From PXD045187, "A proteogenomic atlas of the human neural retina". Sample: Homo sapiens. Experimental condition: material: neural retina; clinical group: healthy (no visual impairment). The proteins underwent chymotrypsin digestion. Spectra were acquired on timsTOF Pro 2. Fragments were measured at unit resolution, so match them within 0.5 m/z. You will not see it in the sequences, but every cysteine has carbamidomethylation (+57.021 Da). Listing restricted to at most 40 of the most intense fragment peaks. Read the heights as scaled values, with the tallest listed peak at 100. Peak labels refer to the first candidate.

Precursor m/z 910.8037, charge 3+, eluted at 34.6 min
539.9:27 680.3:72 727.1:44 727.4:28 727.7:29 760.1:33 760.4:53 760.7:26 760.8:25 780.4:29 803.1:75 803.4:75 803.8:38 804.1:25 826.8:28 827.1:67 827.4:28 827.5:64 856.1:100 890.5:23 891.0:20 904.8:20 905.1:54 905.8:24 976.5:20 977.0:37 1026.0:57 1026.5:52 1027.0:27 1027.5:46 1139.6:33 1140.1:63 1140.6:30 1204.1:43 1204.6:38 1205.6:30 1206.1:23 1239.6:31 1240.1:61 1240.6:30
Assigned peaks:
m/z 680.3: y(7)
m/z 539.9: b(9)++
m/z 890.5: b(16)++
m/z 977.0: b(18)++
m/z 1026.0: b(19)++
m/z 727.4: b(21)+++
m/z 1140.1: b(22)++
m/z 760.4: b(22)+++
m/z 1204.1: b(23)++
m/z 803.4: b(23)+++
m/z 1240.1: b(24)++
m/z 856.1: b(25)+++
m/z 780.4: b(6)-NH3
m/z 905.1: p-H2O+++
Proposed peptides: {"EELRRLAPITSDPTEATAVGAVEASF": "90%"}
Elemental formula: C118H192N32O42; Calculated monoisotopic mass: 2729.3872 Da; Cleavages seen: 9 of 25